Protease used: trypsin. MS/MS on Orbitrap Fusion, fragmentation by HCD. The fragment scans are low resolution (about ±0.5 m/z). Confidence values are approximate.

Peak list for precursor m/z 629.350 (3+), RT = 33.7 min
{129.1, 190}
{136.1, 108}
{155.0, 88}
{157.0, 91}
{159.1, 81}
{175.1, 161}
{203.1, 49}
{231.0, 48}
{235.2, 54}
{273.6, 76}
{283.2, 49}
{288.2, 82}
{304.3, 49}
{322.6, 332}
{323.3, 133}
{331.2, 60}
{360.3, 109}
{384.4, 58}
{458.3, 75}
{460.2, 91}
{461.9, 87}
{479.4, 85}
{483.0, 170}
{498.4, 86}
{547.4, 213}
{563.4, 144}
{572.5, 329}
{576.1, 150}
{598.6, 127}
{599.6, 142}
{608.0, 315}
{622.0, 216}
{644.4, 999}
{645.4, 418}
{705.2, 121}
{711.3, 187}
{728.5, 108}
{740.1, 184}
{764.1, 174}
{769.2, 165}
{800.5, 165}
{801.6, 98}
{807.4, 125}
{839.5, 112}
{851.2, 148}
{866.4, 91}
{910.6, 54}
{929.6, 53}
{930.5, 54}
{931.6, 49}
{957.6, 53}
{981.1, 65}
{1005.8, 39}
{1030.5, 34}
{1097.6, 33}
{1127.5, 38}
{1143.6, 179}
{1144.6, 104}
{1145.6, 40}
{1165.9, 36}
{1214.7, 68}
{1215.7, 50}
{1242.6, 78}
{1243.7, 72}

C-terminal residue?
Arginine, i.e. R.

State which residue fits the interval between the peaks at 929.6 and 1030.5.
Difference 100.9, in line with threonine (T) (residue mass 101.0).

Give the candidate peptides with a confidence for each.
KIRLDTETEGVPSTAIR
P(correct): 0.99

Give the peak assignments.
| m/z | ion |
|---|---|
| 157.0 | y1-H2O |
| 175.1 | y1 |
| 288.2 | y2 |
| 322.6 | y6^2+ |
| 460.2 | y4 |
| 479.4 | b8^2+ |
| 547.4 | y5 |
| 563.4 | b10-H2O^2+ |
| 572.5 | b10^2+ |
| 622.0 | b11^2+ or y12-H2O^2+ |
| 644.4 | y6 |
| 645.4 | y6 iso1 |
| 800.5 | y8 |
| 801.6 | y8 iso1 |
| 839.5 | b7-NH3 |
| 929.6 | y9 |
| 957.6 | b8 |
| 1030.5 | y10 |
| 1143.6 | b10 |
| 1144.6 | b10 iso1 |

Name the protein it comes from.
Cyclin-dependent kinase 2 (CDK2, P24941), residues 34 to 50.

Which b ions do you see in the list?
b8 and b10.

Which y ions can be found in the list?
y1, y2, y4, y5, y6, y8, y9 and y10.

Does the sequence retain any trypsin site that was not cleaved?
After K1 and R3; 2 in total.